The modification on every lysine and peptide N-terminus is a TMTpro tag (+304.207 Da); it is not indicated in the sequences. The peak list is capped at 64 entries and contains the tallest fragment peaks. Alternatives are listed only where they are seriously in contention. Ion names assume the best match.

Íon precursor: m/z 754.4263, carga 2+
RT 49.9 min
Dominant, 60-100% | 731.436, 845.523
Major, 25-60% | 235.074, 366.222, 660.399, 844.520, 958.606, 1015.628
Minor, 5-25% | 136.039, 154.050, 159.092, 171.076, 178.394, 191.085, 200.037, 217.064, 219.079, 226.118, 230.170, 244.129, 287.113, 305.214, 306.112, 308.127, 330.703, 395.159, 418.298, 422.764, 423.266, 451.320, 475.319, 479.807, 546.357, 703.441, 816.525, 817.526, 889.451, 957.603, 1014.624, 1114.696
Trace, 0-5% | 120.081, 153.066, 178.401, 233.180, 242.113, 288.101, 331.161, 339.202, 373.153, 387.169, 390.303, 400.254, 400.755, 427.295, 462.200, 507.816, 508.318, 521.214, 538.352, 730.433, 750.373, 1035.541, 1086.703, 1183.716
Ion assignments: 308.127 y3 +M(ox)AA, 395.159 y4 +S, 418.298 b1 +L, 475.319 b2 +G, 546.357 b3 +A, 660.399 b4 +N, 731.436 b5 +A, 844.520 b6 +I, 957.603 b7 +L, 1014.624 b8 +G, 244.129 y3-CH4SO, 331.161 y4-CH4SO, 390.303 a1, 703.441 a5, 816.525 a6, 288.101 int SM(ox)A-H2O, 306.112 int SM(ox)A, 305.214 cleaved tag, 817.526 a6 isotope
Top hit: LGANAILGVSM(ox)AA, 99%
Mods: oxidation on M11; Intensity explained: 43%; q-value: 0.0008; From protein: Enolase 2 (ENO2, P00925); Protein's organism: Saccharomyces cerevisiae; Precursor neutral mass: 1506.838 Da

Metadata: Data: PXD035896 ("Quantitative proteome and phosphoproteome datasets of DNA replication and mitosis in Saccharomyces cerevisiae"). Origin (species): Saccharomyces cerevisiae. Digestion of the proteins employed trypsin. Ion dissociation was performed by HCD.